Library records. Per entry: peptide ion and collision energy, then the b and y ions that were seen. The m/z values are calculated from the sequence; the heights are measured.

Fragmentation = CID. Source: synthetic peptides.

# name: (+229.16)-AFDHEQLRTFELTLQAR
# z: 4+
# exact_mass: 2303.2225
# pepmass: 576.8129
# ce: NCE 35
peak_mz;RelativeIntensity;assignment
175.119;3;y1
187.611;3;y3(2+)
244.153;2;y4(2+)
246.156;5;y2
294.677;3;y5(2+)
301.207;2;b1
350.684;46;b4(2+)
374.215;30;y3
409.554;5;b8(3+)
415.206;41;b5(2+)
443.237;6;b9(3+)
448.276;3;b2
449.930;1;y11(3+)
487.299;49;y4
489.274;4;y8(2+)
492.616;12;y12(3+)
535.777;100;b7(2+)
539.798;1;y9(2+)
563.303;73;b3
581.316;35;y14(3+)
588.346;49;y5
606.651;40;b13(3+)
613.828;5;b8(2+)
617.849;6;y10(2+)
619.659;3;y15(3+)
644.346;5;b14(3+)
664.351;4;b9(2+)
668.681;2;y16(3+)
674.391;15;y11(2+)
687.032;3;b15(3+)
700.362;11;b4
701.430;26;y6
710.711;5;b16(3+)
738.420;51;y12(2+)
802.407;31;b11(2+)
802.941;91;y13(2+)
829.404;2;b5
830.473;5;y7
858.949;35;b12(2+)
871.471;2;y14(2+)
909.473;15;b13(2+)
957.463;2;b6
966.015;2;b14(2+)
977.541;1;y8

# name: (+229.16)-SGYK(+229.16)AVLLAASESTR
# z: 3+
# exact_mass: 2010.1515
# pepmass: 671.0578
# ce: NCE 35
peak_mz;RelativeIntensity;assignment
276.167;1;y2
317.202;2;b1
363.199;12;y3
374.224;1;b2
447.776;10;b4(2+)
483.295;46;b5(2+)
492.241;2;y4
523.796;2;y10(2+)
532.829;82;b6(2+)
537.287;4;b3
579.273;8;y5
589.371;100;b7(2+)
645.913;45;b8(2+)
650.310;19;y6
681.431;42;b9(2+)
716.950;35;b10(2+)
721.348;28;y7
737.943;5;y12(2+)
760.466;15;b11(2+)
819.475;4;y13(2+)
824.987;8;b12(2+)
834.432;28;y8
847.986;16;y14(2+)
868.503;8;b13(2+)
894.545;2;b4
919.027;11;b14(2+)
947.516;26;y9
965.582;1;b5
1046.584;7;y10
1064.651;2;b6
1117.621;5;y11
1177.734;2;b7

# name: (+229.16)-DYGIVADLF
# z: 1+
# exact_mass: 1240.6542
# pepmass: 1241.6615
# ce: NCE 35
peak_mz;RelativeIntensity;assignment
508.260;5;b2
565.282;14;b3
677.387;2;y6
678.366;25;b4
777.434;27;b5
848.472;18;b6
897.472;1;y8
963.498;100;b7
1076.583;42;b8

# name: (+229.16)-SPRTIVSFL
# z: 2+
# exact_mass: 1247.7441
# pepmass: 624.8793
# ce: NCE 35
peak_mz;RelativeIntensity;assignment
279.170;13;y2
317.202;16;b1
336.206;6;b4(2+)
366.202;3;y3
392.748;14;b5(2+)
414.255;2;b2
442.282;22;b6(2+)
465.271;5;y4
466.782;1;y8(2+)
485.798;58;b7(2+)
559.332;100;b8(2+)
570.356;7;b3
578.355;1;y5
784.488;9;b5
883.556;27;b6
932.556;51;y8
970.588;25;b7
1117.657;9;b8

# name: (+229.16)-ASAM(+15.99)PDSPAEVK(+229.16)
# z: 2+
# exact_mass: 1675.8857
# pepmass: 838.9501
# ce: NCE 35
peak_mz;RelativeIntensity;assignment
301.207;6;b1
376.276;18;y1
388.239;8;b2
459.276;19;b3
475.344;19;y2
536.298;1;y8(2+)
604.387;6;y3
606.312;28;b4
675.424;3;y4
772.477;21;y5
818.392;54;b6
859.509;100;y6
905.424;9;b7
974.536;3;y7
1071.588;60;y8
1073.513;4;b9
1202.556;12;b10
1218.624;5;y9
1289.661;3;y10
1301.625;11;b11
1376.693;5;y11

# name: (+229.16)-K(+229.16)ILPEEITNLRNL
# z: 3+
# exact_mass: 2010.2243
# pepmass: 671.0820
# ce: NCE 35
peak_mz;RelativeIntensity;assignment
294.218;18;b1(2+)
350.760;46;b2(2+)
402.246;3;y3
407.302;100;b3(2+)
455.828;1;b4(2+)
515.330;5;y4
520.349;15;b5(2+)
551.299;8;y9(2+)
584.871;51;b6(2+)
587.428;8;b1
599.825;8;y10(2+)
629.373;9;y5
641.413;21;b7(2+)
656.367;6;y11(2+)
691.937;9;b8(2+)
700.512;8;b2
730.421;19;y6
748.958;14;b9(2+)
805.500;4;b10(2+)
813.596;17;b3
843.505;14;y7
883.551;3;b11(2+)
940.572;3;b12(2+)
972.547;12;y8
1039.692;1;b5
1101.590;4;y9
1168.734;2;b6
1198.643;50;y10
1311.727;4;y11
1424.811;2;y12

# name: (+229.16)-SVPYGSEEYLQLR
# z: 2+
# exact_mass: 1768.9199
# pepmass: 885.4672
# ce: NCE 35
peak_mz;RelativeIntensity;assignment
317.202;21;b1
416.271;34;b2
513.323;1;b3
529.346;2;y4
629.309;2;y10(2+)
676.387;7;b4
677.836;4;y11(2+)
692.409;15;y5
727.370;2;y12(2+)
733.408;4;b5
820.440;3;b6
821.452;11;y6
949.483;8;b7
950.494;5;y7
1037.526;4;y8
1078.525;16;b8
1094.548;12;y9
1241.589;7;b9
1257.611;5;y10
1354.673;100;b10
1453.732;7;y12
1482.731;4;b11
1595.815;4;b12

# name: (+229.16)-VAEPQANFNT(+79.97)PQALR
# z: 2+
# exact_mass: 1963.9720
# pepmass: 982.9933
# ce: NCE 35
peak_mz;RelativeIntensity;assignment
329.239;3;b1
359.240;3;y3
400.276;8;b2
487.299;1;y4
529.318;29;b3
570.763;1;y9(2+)
584.352;100;y5
626.371;1;b4
670.311;3;y11(2+)
718.838;1;y12(2+)
754.430;5;b5
765.365;2;y6
783.359;2;y13(2+)
818.878;2;y14(2+)
825.467;5;b6
879.408;13;y7
939.510;15;b7
1026.477;4;y8
1086.578;6;b8
1140.520;4;y9
1200.621;6;b9
1211.557;3;y10
1339.615;5;y11
1381.635;1;b10
1436.668;17;y12
1606.746;3;b12
1636.748;4;y14
1677.784;3;b13
1790.868;5;b14

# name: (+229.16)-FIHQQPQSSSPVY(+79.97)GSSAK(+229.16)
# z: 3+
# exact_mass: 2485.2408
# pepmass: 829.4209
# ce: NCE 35
peak_mz;RelativeIntensity;assignment
311.192;1;y4(2+)
314.194;2;b3(2+)
376.276;35;y1
377.239;13;b1
378.224;6;b4(2+)
442.253;25;b5(2+)
447.313;16;y2
461.218;2;y6(2+)
490.323;14;b2
510.752;5;y7(2+)
534.345;21;y3
554.809;30;b7(2+)
559.278;81;y8(2+)
598.325;19;b8(2+)
602.794;31;y9(2+)
621.377;18;y4
627.382;29;b3
641.841;10;b9(2+)
646.310;10;y10(2+)
678.398;56;y5
685.357;36;b10(2+)
689.826;12;y11(2+)
733.883;8;b11(2+)
753.856;14;y12(2+)
755.440;26;b4
783.417;44;b12(2+)
802.382;79;y13(2+)
866.411;9;y14(2+)
883.499;100;b5
904.932;27;b13(2+)
921.428;44;y6
930.441;6;y15(2+)
933.443;16;b14(2+)
976.959;5;b15(2+)
980.552;5;b6
998.970;5;y16(2+)
1020.496;11;y7
1055.512;7;y17(2+)
1108.610;11;b7
1117.549;76;y8
1195.642;4;b8
1204.581;20;y9
1282.674;5;b9
1291.613;7;y10
1369.706;18;b10
1378.645;9;y11
1603.757;4;y13

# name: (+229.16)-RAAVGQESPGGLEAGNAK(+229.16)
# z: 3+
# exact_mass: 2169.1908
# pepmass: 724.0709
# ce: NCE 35
peak_mz;RelativeIntensity;assignment
314.211;2;b4(2+)
342.721;2;b5(2+)
345.211;1;y5(2+)
376.276;19;y1
386.271;3;b1
406.751;7;b6(2+)
447.313;20;y2
457.308;8;b2
471.272;35;b7(2+)
514.788;33;b8(2+)
523.296;2;y9(2+)
528.346;3;b3
561.356;19;y3
563.314;11;b9(2+)
571.822;25;y10(2+)
591.825;10;b10(2+)
615.338;4;y11(2+)
618.377;69;y4
620.336;39;b11(2+)
627.414;8;b4
676.878;61;b12(2+)
679.859;2;y12(2+)
684.435;5;b5
689.414;64;y5
741.399;100;b13(2+)
743.889;2;y13(2+)
772.399;1;y14(2+)
776.918;66;b14(2+)
805.428;26;b15(2+)
812.494;7;b6
818.457;35;y6
862.450;30;b16(2+)
897.968;20;b17(2+)
931.541;7;y7
941.537;16;b7
988.562;7;y8
1028.569;32;b8
1045.584;7;y9
1125.621;2;b9
1142.637;16;y10
1182.643;3;b10
1229.669;6;y11
1239.664;5;b11
1352.748;3;b12
1481.791;2;b13

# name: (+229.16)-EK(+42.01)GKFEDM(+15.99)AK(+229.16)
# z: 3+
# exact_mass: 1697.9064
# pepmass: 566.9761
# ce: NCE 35
peak_mz;RelativeIntensity;assignment
297.678;13;y3(2+)
355.191;20;y4(2+)
357.721;5;b4(2+)
359.213;2;b1
376.276;100;y1
419.713;5;y5(2+)
431.255;8;b5(2+)
447.313;98;y2
493.247;23;y6(2+)
495.777;16;b6(2+)
529.318;6;b2
553.290;16;b7(2+)
557.294;7;y7(2+)
585.805;5;y8(2+)
586.340;3;b3
594.348;40;y3
626.808;8;b8(2+)
662.326;15;b9(2+)
670.858;2;y9(2+)
709.375;60;y4
714.435;3;b4
838.418;20;y5
861.503;3;b5
985.486;5;y6
990.546;2;b6
1105.573;1;b7

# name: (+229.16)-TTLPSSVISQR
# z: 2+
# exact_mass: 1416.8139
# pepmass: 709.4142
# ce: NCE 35
peak_mz;RelativeIntensity;assignment
303.178;7;y2
331.218;11;b1
388.717;8;y7(2+)
390.210;5;y3
432.266;25;b2
503.294;3;y4
544.309;2;y10(2+)
545.350;41;b3
602.362;4;y5
642.402;1;b4
689.394;4;y6
729.434;3;b5
776.426;4;y7
816.466;11;b6
873.479;100;y8
915.535;21;b7
986.563;18;y9
1028.619;21;b8
1087.611;27;y10
1115.651;6;b9
1243.710;8;b10